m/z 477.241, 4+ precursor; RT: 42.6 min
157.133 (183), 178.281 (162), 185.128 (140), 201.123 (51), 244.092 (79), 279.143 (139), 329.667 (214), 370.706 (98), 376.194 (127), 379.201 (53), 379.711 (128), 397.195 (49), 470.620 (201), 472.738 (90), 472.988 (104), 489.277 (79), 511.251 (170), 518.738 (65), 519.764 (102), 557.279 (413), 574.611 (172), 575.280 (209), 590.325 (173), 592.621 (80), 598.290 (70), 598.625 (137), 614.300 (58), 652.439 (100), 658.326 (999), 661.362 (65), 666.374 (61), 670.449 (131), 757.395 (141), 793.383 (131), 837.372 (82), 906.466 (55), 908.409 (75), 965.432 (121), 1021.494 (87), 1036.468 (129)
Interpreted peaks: 201.123 = internal VT; 279.143 = y5^2; 329.667 = y6^2; 379.201 = y7^2; 472.738 = parent-H2O^4; 472.988 = parent-NH3^4; 557.279 = y5; 575.280 = b10^2; 658.326 = y6; 757.395 = y7
Call: (pyro)-QETHLPVFVDVTHSTGR 60%; or none of these 40%
Precursor neutral mass: 1904.935 Da

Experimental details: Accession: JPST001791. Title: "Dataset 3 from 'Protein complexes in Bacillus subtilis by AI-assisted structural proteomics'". Organism of origin: Bacillus subtilis subsp. subtilis str. 168. Conditions of this sample: strain: 168; material: cells, soluble proteome; treatment: in-cell crosslinking with DSSO; extract: crosslinked peptides enriched by cation exchange and size exclusion chromatography. Enzyme: trypsin. Instrument: Orbitrap Fusion Lumos.